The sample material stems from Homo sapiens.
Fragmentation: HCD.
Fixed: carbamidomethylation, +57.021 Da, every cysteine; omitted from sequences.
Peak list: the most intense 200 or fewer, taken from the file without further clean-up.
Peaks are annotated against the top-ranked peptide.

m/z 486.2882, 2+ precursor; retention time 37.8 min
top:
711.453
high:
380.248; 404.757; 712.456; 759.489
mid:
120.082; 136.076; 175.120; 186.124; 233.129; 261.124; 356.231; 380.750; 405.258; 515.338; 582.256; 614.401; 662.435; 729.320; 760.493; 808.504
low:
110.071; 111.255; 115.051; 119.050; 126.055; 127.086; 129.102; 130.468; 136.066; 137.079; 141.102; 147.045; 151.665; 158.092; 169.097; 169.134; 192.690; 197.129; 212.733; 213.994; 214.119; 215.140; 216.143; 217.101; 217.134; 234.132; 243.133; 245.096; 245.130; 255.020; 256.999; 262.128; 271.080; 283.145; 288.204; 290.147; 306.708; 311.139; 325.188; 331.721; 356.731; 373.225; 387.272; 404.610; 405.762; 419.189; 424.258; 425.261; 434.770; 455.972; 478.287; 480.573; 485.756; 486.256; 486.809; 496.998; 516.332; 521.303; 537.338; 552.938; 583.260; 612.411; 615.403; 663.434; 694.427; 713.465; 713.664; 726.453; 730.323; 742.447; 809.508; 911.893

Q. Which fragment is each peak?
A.
y1 +R	175.120
y2 +I	288.204
y3 +V	387.272
y5 +VQ	614.401
y6 +P	711.453
y6++	356.231
y7 +P	808.504
y7++	404.757
b2 +YP	261.124
y1-NH3	158.092
y6-NH3	694.427
a2	233.129
int. PV-CO	169.134
int. PV	197.129
int. PVQ	325.188
int. PVQV	424.258
int. PVQVI	537.338
imm Y	136.076
imm Y 13C	137.079
a2 13C	234.132
b2 13C	262.128
y6++ 13C	356.731
y7++ 13C	405.258
y7++ 13C2	405.762
int. PVQV 13C	425.261
y5 13C	615.403
y6 13C	712.456
y6 13C2	713.465
y7 13C	809.508

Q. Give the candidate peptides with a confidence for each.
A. YPPVQVIR (99%)